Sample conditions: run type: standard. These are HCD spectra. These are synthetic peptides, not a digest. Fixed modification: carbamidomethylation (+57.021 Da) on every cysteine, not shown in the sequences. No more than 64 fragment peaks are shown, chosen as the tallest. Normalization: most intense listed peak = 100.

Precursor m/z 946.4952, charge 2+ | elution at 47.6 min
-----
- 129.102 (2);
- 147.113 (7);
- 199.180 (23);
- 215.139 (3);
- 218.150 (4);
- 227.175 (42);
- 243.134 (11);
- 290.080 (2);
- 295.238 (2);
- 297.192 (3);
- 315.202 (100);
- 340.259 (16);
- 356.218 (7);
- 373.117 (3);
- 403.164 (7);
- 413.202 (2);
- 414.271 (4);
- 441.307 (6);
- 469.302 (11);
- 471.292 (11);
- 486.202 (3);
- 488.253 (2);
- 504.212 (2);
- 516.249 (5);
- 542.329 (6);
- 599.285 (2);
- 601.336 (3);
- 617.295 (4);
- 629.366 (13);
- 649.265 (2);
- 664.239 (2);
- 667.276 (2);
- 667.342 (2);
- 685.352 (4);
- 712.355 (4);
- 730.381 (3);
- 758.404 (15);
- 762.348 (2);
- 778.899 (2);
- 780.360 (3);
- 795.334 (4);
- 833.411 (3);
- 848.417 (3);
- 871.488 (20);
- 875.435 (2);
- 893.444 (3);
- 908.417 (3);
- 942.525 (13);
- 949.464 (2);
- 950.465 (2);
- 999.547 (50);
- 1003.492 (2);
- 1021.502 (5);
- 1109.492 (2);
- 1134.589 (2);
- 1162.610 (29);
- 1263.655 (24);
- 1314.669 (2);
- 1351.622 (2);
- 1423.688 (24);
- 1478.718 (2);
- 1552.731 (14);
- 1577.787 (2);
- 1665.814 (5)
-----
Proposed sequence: LLLECTYGALESAGVPAK [99%]
PTMs: only the fixed ones; Theoretical neutral mass: 1890.9761 Da; Backbone bonds with an ion: 16 of 17; Neutral mass: 1890.976 Da; Residues the ladder does not order: none
Ion assignments: y(1) (147.113); y(2) (218.150); y(3) (315.202); y(4) (414.271); y(5) (471.292); y(6) (542.329); y(7) (629.366); y(8) (758.404); y(9) (871.488); y(10) (942.525); y(11) (999.547); y(12) (1162.610); y(13) (1263.655); y(14) (1423.688); y(14)^2 (712.355); y(15) (1552.731); y(16) (1665.814); y(16)^2 (833.411); b(2) (227.175); b(3) (340.259); b(4) (469.302); b(6) (730.381); b(7) (893.444); b(8) (950.465); b(9) (1021.502); b(10) (1134.589); b(14) (1478.718); b(15) (1577.787); y(1)-H2O (129.102); y(3)-H2O (297.192); b(7)-H2O (875.435); b(9)-H2O (1003.492); a(2) (199.180); a(4) (441.307); internal LE-CO (215.139); internal LE (243.134); internal EC (290.080); internal LLE (356.218); internal LEC (403.164); internal LECT (504.212); internal LLEC (516.249)